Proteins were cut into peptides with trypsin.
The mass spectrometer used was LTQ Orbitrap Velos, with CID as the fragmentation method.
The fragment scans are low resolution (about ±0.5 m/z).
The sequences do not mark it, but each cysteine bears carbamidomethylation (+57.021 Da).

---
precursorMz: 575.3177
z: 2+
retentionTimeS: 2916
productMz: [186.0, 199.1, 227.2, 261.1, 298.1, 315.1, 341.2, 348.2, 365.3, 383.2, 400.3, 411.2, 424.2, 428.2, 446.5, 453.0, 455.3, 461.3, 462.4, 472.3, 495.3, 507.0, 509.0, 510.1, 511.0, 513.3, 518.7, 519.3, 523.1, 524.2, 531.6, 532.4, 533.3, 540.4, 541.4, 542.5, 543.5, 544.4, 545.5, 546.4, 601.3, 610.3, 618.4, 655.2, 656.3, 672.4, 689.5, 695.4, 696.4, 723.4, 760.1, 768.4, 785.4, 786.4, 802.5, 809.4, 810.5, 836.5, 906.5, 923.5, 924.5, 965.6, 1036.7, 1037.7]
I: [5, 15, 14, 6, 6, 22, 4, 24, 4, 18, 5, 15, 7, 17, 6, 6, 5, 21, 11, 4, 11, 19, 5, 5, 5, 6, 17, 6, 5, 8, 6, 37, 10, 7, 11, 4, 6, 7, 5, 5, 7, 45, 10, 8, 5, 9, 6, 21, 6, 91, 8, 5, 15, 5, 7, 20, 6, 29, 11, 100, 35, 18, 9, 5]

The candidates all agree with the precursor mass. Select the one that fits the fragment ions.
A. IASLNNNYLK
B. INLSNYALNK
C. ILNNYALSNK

Answer: C
b and y ions with a match: 4 for A, 8 for B and 16 for C.

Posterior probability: 99%
Peak labels:
261.1 y2
348.2 y3
461.3 y4
532.4 y5
695.4 y6
809.4 y7
923.5 y8
1036.7 y9
227.2 b2
341.2 b3
455.3 b4
618.4 b5
689.5 b6
802.5 b7
906.5 y8-NH3
601.3 b5-NH3
672.4 b6-NH3
785.4 b7-NH3
199.1 a2
533.3 y5 13C
696.4 y6 13C
786.4 b7-NH3 13C
810.5 y7 13C
924.5 y8 13C
1037.7 y9 13C